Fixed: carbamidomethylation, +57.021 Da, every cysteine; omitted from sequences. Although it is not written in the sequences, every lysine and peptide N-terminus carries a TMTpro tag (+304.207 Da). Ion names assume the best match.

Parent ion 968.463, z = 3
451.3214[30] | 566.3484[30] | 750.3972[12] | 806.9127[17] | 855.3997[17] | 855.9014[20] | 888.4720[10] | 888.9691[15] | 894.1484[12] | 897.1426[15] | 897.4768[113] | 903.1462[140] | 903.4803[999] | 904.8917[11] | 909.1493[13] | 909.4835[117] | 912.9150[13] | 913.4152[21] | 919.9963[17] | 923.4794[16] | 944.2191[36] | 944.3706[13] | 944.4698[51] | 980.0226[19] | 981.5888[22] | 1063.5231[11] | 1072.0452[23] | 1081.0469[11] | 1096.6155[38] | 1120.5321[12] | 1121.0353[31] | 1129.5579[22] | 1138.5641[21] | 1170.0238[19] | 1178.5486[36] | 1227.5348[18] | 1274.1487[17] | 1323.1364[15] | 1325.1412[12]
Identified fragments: 451.3214 (y1+) | 566.3484 (y2+) | 750.3972 (y4-H3PO4+) | 855.3997 (y11-H3PO4++) | 855.9014 (y11-H3PO4++ M+1) | 888.4720 (b9++) | 888.9691 (b9++ M+1) | 912.9150 (y12-H3PO4++) | 913.4152 (y12-H3PO4++ M+1) | 981.5888 (b3+) | 1096.6155 (b4+) | 1120.5321 (b13-H3PO4++) | 1121.0353 (b13-H3PO4++ M+1)
Likeliest peptide: KEDDYSLCRS(ph)IS(ph)DDK [60%]; else KEDDYS(ph)LCRSIS(ph)DDK [15%]; else KEDDY(ph)SLCRSIS(ph)DDK [5%]
Localization is not certain.

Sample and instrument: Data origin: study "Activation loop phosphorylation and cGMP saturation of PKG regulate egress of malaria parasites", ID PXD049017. Source species: Plasmodium falciparum 3D7. The protease here was trypsin. Acquired on Orbitrap Eclipse with CID.